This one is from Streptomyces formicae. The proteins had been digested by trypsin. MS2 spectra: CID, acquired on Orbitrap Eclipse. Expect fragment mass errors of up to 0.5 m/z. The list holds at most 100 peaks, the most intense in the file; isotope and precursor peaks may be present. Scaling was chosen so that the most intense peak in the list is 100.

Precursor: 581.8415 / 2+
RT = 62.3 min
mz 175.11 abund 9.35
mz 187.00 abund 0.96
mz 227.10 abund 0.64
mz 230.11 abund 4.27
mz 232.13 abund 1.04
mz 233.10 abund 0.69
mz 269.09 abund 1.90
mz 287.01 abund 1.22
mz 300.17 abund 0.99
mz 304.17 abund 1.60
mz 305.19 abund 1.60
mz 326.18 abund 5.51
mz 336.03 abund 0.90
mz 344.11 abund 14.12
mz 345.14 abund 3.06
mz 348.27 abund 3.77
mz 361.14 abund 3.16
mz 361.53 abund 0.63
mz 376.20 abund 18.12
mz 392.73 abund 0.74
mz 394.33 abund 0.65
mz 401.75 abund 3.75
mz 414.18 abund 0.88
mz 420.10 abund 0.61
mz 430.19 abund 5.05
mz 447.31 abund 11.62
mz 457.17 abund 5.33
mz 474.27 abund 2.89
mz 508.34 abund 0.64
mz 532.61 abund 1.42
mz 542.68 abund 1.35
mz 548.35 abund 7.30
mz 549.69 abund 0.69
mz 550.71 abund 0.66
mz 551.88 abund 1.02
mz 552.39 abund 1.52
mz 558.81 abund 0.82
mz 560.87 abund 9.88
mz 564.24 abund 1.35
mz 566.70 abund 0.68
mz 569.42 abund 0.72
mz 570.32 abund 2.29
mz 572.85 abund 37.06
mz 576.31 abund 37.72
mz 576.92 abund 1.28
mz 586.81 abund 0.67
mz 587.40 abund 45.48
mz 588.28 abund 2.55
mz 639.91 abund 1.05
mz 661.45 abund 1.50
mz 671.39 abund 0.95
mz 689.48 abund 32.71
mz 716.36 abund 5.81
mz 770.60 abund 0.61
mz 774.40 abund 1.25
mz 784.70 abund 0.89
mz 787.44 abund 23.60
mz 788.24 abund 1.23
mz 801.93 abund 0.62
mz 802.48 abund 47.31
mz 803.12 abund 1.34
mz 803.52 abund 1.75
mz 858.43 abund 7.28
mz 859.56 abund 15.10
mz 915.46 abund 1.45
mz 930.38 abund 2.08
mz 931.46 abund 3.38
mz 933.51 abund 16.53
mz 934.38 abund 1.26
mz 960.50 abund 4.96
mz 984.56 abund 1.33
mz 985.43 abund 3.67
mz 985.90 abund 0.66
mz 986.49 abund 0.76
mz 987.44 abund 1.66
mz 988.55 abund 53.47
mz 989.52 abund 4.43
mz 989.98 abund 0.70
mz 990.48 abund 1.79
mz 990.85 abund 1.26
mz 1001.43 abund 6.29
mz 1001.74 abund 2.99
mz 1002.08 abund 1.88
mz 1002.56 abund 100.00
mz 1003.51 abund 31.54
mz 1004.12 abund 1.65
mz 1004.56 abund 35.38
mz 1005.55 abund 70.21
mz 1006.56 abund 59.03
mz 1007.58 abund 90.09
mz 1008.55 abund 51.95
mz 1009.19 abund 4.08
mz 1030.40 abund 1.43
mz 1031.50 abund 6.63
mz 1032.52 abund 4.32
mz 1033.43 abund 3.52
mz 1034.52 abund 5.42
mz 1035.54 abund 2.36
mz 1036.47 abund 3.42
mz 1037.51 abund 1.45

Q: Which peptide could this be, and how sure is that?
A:
1. (+304.21)-AAELLGER 0.99

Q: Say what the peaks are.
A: 175.11 y1; 344.11 y3-NH3; 348.27 a1; 361.14 y3; 376.20 b1; 447.31 b2; 457.17 y4-NH3; 474.27 y4; 548.35 a3; 570.32 y5-NH3; 572.85 prec-H2O^2; 576.31 b3; 587.40 y5; 588.28 y5 M+1; 689.48 b4; 716.36 y6; 787.44 y7; 788.24 y7 M+1; 802.48 b5; 859.56 b6; 988.55 b7; 989.52 b7 M+1

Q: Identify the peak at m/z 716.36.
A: For m/z 716.36, the assignment is y6: the last 6 residues (ELLGER), charge 1+.